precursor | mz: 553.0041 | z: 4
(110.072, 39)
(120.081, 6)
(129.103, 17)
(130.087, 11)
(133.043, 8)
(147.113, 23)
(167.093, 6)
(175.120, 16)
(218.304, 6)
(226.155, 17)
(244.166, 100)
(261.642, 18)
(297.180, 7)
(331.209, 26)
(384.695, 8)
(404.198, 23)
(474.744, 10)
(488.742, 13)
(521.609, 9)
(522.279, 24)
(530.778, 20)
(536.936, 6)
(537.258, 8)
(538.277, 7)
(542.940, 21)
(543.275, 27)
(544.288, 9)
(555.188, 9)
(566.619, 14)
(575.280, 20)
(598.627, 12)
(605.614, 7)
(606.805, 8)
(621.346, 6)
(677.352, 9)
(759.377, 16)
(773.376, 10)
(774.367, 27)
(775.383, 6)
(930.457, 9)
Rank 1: LRHDVM(ox)AHVHTFGHC(triox)C(cam)PK
Probability correct: 90%
Chemical formula: C92H141N31O27S3; Precursor mass error: +4.4 ppm; Matched intensity: 55%; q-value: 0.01; Protein match: Adenylosuccinate lyase (ADSL, P30566); Order not shown by the fragments: L1-D4, A7-H8, T11-G13
Assigned peaks:
- 244.166: y2
- 110.072: imm H
- 522.279: b4
- 147.113: y1
- 404.198: y3
- 261.642: b4(2+)
- 129.103: y1-H2O
- 226.155: y2-H2O
- 759.377: b13(2+)
- 488.742: b8(2+)
- 130.087: y1-NH3
- 555.188: y4
- 133.043: imm C(cam)
- 606.805: b10(2+)
- 384.695: b6(2+)
- 538.277: b9(2+)
- 120.081: imm F
- 621.346: b5

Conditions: Derived from Homo sapiens. Enzyme: trypsin. Acquired on Q Exactive with HCD.